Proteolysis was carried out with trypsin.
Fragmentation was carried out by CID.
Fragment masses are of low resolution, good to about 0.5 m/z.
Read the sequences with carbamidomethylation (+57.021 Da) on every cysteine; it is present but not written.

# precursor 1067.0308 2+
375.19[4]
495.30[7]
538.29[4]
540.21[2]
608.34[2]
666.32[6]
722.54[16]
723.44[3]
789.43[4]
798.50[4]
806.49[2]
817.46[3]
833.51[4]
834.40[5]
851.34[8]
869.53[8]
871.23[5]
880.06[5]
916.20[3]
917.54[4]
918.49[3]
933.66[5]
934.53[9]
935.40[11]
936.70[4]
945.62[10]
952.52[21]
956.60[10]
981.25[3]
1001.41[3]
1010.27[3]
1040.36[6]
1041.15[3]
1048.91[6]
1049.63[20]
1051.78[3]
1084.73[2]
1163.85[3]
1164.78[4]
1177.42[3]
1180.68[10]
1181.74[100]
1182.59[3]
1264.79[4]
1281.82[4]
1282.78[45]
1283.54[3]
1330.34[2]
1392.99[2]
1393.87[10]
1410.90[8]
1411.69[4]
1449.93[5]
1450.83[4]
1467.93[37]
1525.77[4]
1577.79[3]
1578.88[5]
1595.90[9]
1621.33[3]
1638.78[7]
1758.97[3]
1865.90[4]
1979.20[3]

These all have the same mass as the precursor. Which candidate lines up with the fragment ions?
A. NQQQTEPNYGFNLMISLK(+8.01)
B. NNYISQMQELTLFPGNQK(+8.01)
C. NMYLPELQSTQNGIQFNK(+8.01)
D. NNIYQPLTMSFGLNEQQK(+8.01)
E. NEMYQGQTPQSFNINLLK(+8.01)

E.

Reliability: 0.99
Interpreted peaks: y4 (495.30), y5 (608.34), y6 (722.54), y7 (869.53), y8 (956.60), y9 (1084.73), y10 (1181.74), y11 (1282.78), y12 (1410.90), y13 (1467.93), y14 (1595.90), y14++ (798.50), y15 (1758.97), y15++ (880.06), y16++ (945.62), y17++ (1010.27), b3 (375.19), b4 (538.29), b5 (666.32), b7 (851.34), b8 (952.52), b9 (1049.63), b10 (1177.42), b12 (1411.69), b13 (1525.77), b14 (1638.78), b16 (1865.90), y10-H2O (1163.85), y10-NH3 (1164.78), y11-H2O (1264.79), y12-NH3 (1393.87), y13-H2O (1449.93), y14-NH3 (1578.88), b7-H2O (833.51), b7-NH3 (834.40), b8-H2O (934.53), b8-NH3 (935.40), y10 iso1 (1182.59)